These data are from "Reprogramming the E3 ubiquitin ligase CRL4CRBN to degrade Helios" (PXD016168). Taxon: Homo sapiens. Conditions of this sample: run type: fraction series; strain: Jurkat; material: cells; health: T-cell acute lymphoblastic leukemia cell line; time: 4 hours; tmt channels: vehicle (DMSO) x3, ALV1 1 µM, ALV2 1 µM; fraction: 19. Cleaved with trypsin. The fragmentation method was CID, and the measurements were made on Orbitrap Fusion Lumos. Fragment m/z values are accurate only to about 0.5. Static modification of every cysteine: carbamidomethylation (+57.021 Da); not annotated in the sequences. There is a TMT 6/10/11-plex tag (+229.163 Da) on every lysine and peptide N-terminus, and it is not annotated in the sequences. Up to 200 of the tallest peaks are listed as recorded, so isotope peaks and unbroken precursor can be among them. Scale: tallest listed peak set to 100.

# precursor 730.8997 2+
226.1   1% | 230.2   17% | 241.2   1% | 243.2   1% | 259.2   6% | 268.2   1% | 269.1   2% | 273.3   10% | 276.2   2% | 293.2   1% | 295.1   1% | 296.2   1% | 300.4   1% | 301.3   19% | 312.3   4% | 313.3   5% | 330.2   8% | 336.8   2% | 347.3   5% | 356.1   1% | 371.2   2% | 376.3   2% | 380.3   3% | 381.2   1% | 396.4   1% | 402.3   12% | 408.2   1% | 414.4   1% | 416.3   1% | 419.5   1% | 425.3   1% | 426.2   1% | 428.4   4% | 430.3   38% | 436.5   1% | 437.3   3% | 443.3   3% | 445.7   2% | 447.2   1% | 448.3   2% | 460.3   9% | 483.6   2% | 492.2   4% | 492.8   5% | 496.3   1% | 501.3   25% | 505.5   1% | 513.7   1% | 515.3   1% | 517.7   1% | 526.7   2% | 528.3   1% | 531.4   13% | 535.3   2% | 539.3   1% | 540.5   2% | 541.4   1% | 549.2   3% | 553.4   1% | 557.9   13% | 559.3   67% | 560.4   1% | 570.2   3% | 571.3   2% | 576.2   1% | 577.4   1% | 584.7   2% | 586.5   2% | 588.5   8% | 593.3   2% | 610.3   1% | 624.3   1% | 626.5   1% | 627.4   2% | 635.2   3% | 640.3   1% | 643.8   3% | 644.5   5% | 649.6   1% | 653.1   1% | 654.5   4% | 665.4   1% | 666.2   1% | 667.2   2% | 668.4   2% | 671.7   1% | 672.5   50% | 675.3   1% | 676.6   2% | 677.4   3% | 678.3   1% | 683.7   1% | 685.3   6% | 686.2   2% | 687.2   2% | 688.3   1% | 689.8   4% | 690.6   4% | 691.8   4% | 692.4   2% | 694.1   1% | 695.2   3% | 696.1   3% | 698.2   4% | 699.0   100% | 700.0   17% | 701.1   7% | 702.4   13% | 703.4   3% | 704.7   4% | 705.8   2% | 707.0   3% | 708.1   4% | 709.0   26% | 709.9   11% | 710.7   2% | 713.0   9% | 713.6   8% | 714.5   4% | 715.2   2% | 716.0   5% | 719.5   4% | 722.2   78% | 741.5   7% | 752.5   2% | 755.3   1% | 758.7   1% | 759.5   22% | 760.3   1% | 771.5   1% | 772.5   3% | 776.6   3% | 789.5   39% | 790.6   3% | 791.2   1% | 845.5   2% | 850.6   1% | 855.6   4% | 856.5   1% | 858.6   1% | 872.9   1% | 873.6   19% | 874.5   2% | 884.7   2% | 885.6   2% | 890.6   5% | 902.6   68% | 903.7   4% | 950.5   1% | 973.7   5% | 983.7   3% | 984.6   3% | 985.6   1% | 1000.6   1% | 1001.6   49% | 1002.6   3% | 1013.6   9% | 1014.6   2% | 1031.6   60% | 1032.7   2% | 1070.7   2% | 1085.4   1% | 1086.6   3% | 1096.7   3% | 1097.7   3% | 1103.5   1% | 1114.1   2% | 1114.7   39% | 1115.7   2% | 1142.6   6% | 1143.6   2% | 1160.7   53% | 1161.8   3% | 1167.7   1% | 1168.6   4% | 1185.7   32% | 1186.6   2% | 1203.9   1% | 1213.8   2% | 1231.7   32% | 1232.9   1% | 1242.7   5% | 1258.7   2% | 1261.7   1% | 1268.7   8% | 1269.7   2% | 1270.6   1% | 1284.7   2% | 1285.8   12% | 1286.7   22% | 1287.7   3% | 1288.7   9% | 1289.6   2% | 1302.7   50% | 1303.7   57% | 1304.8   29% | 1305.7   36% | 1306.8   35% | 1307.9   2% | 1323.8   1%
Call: AEELSNQLATR, probability 99%
PTMs: only the fixed ones
Elemental formula: C58[13C]4H106N17[15N]O22
Calculated mass: 1459.7834 Da
Intensity explained: 52%
Bonds covered: 10 of 10
Taxon: Homo sapiens
Precursor neutral mass: 1459.785 Da
Residues whose order the peaks leave open: none
Peak identities: 276.2: y2 +TR, 347.3: y3 +A, 460.3: y4 +L, 588.5: y5 +Q, 702.4: y6 +N, 789.5: y7 +S, 902.6: y8 +L, 1031.6: y9 +E, 1160.7: y10 +E, 301.3: b1 +A, 430.3: b2 +E, 559.3: b3 +E, 672.5: b4 +L, 759.5: b5 +S, 873.6: b6 +N, 1001.6: b7 +Q, 1114.7: b8 +L, 1185.7: b9 +A, 1286.7: b10 +T, 259.2: y2-NH3, 330.2: y3-NH3, 772.5: y7-NH3, 1013.6: y9-H2O, 1142.6: y10-H2O, 654.5: b4-H2O, 741.5: b5-H2O, 855.6: b6-H2O, 983.7: b7-H2O, 1096.7: b8-H2O, 1097.7: b8-NH3, 1168.6: b9-NH3, 1268.7: b10-H2O, 273.3: a1, 402.3: a2, 531.4: a3, 644.5: a4, 845.5: a6, 722.2: precursor-H2O++, 560.4: b3 13C, 703.4: y6 13C, 790.6: y7 13C, 874.5: b6 13C, 903.7: y8 13C, 1002.6: b7 13C, 1032.7: y9 13C, 1115.7: b8 13C, 1161.8: y10 13C, 1186.6: b9 13C, 1287.7: b10 13C